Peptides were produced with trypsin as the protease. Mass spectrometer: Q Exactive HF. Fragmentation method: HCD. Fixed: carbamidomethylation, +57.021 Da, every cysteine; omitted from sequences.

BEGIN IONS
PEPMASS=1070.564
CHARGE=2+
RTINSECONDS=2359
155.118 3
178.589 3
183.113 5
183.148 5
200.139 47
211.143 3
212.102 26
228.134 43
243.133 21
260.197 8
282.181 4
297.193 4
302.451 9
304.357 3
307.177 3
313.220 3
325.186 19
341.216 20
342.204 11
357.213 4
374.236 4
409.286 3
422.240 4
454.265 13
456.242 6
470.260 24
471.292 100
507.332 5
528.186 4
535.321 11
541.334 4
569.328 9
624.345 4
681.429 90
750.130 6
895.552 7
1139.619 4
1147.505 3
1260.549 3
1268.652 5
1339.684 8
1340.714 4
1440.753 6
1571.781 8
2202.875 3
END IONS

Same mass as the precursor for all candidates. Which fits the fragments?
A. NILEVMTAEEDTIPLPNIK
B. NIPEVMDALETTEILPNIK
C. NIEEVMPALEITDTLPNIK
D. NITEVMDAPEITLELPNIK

A. b and y ions matched in the spectrum: 14 for A, 5 for B, 4 for C and 4 for D.

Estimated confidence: near certain
Marked peaks:
int(IP-28) 183.148
a2 200.139
int(IP) 211.143
int(PN) 212.102
b2 228.134
int(LE) 243.133
y2 260.197
a3 313.220
int(LPN) 325.186
b3 341.216
int(LEV) 342.204
y3-17 357.213
y3 374.236
int(PLPN) 422.240
y4-17 454.265
b4 470.260
y4 471.292
int(PLPNI) 535.321
a5 541.334
b5 569.328
y6 681.429
y8 895.552
y10 1139.619
y11 1268.652
y12 1339.684
y13 1440.753
y14 1571.781